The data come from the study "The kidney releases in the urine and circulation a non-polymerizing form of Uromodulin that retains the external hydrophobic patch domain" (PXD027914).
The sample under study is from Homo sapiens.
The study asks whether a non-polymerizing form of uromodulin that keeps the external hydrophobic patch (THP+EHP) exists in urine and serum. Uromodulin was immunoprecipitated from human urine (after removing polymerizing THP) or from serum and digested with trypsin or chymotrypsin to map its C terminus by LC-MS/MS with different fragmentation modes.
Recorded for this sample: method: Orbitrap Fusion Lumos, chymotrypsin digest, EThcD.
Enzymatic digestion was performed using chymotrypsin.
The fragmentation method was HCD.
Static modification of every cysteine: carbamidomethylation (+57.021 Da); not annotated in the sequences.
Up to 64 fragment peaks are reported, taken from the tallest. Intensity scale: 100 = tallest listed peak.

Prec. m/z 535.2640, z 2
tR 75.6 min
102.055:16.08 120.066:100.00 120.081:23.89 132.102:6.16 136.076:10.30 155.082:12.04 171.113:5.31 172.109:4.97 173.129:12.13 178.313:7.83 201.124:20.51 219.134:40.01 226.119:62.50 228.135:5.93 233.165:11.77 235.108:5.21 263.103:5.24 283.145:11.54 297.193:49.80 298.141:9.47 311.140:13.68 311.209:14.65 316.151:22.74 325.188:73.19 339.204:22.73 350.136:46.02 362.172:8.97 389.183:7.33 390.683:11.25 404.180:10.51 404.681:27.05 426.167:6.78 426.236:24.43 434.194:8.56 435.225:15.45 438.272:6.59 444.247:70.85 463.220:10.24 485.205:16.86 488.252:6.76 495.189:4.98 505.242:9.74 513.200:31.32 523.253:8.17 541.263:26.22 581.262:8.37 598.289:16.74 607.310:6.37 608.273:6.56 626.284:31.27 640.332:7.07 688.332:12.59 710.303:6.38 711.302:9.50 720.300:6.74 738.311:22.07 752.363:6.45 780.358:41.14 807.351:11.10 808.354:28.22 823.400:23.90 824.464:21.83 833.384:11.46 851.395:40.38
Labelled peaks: 120.066: y(1) | 325.188: int PGAV | 444.247: y(5) | 226.119: int PGA | 350.136: int SDF | 780.358: b(7) | 851.395: b(8) | 219.134: y(2) | 513.200: int SDFY | 626.284: b(5) | 426.236: y(5)-H2O | 823.400: a(8) | 120.081: Imm-F | 316.151: b(3) | 201.124: b(2) | 598.289: a(5) | 102.055: y(1)-H2O | 435.225: a(4) | 311.140: int FY | 173.129: a(2) | 155.082: int PG | 283.145: int FY-CO | 833.384: b(8)-H2O | 136.076: Imm-Y | 463.220: b(4) | 298.141: b(3)-H2O | 389.183: int YPGA | 426.167: int DFY | 608.273: b(5)-H2O | 752.363: a(7) | 607.310: y(6) | 228.135: int GAV | 171.113: int AV | 263.103: int DF | 235.108: int DF-CO
Peptide call: ISDFYPGAVT
Confidence in the match: 0.99
Molecular formula: C50H72N10O16
Monoisotopic mass: 1068.5128 Da
Error: +0.6 ppm
Bond coverage: 7 of 9
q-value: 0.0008
Residues whose order the peaks leave open: I1-S2, P6-G7